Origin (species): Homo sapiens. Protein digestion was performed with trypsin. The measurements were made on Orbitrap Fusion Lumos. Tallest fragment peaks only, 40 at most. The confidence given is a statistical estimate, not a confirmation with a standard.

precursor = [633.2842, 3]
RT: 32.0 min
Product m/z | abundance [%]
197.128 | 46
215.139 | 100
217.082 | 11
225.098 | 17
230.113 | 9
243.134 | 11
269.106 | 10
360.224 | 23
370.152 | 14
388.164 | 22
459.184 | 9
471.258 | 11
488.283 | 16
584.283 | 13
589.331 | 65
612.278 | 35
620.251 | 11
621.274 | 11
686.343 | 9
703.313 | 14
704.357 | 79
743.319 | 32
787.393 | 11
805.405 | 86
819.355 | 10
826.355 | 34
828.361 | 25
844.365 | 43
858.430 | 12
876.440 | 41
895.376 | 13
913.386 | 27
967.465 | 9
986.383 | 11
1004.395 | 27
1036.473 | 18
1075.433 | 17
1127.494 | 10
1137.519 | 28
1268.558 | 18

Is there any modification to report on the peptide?
Yes, it bears carbamidomethylation on C8.

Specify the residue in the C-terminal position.
Lysine, i.e. K.

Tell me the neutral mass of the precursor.
1896.831 Da; that is (m/z − 1.00728) times 3.

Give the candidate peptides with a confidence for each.
EIYSHMTC(cam)ATDTQNVK - confident, 99%

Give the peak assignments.
215.139,a2
217.082,internal TD
225.098,internal SH
230.113,internal TQ
243.134,b2
269.106,internal HM
360.224,y3
370.152,internal HMT
388.164,internal YSH
459.184,internal DTQN
471.258,y4-NH3
488.283,y4
589.331,y5
612.278,b5-H2O
686.343,y6-H2O
703.313,y12++
704.357,y6
743.319,b6-H2O
787.393,y7-H2O
805.405,y7
819.355,y14-H2O++
828.361,y14++
844.365,b7-H2O
858.430,y8-H2O
876.440,y8
1004.395,b8-H2O
1036.473,y9
1075.433,b9-H2O
1137.519,y10
1268.558,y11

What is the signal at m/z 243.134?
At m/z 243.134: b2, corresponding to the first 2 residues (EI), charge 1+.

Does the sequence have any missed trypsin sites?
No missed cleavages.

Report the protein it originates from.
Guanine nucleotide-binding protein G(t) subunit alpha-1 (GNAT1, P11488), residues 314 to 329; it is shared, with other genes numbering 2.

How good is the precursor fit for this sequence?
m/z (calc) = 633.2855; error = -2.0 ppm.